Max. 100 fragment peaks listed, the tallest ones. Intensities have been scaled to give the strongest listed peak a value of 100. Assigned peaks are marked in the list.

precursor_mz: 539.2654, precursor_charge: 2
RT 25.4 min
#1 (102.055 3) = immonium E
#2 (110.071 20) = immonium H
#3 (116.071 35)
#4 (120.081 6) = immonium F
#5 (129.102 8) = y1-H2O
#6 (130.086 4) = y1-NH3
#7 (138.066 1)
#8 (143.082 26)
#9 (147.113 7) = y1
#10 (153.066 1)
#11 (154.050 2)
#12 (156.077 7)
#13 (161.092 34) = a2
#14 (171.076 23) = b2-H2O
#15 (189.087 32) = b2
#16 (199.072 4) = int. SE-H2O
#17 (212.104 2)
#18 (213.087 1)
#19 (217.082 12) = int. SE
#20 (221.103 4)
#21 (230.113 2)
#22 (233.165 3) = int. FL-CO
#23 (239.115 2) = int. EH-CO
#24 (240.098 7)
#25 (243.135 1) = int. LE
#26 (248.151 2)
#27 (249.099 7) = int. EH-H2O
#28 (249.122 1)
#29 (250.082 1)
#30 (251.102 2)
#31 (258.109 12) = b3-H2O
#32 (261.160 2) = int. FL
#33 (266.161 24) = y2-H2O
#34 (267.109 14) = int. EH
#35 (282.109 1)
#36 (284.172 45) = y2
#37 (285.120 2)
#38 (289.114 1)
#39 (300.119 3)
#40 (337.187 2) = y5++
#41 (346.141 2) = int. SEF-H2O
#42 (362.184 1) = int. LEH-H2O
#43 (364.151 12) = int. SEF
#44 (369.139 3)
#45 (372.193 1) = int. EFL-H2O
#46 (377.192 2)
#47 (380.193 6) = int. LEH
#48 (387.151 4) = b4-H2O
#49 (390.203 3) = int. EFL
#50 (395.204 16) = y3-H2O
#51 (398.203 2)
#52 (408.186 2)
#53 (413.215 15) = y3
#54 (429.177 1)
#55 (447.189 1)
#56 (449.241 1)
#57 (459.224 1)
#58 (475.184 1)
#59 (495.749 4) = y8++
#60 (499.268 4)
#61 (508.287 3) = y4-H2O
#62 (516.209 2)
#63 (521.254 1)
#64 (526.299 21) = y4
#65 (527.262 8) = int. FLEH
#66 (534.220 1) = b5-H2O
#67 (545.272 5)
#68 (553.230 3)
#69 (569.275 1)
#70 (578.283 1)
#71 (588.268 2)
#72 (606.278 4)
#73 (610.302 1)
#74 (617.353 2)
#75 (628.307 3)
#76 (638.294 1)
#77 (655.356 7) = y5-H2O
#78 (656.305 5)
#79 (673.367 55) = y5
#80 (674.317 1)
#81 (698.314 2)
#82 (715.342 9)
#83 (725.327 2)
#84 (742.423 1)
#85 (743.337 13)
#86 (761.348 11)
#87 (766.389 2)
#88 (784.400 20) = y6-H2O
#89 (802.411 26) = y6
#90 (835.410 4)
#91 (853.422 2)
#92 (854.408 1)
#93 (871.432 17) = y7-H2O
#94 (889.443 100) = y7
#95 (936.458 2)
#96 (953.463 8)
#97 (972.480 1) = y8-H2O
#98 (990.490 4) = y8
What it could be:
1) STSEFLEHK 99%
Elemental formula: C47H72N12O17; Calculated mass: 1076.5138 Da; Precursor mass error: +2.2 ppm; Protein: Dystonin (DST, Q03001); Location: 4309-4317; Organism: Homo sapiens; Measured neutral mass: 1076.516 Da

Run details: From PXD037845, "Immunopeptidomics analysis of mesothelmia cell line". The sample was obtained from Homo sapiens. No protease was used to prepare these peptides. The experiment used Orbitrap Fusion as its mass spectrometer.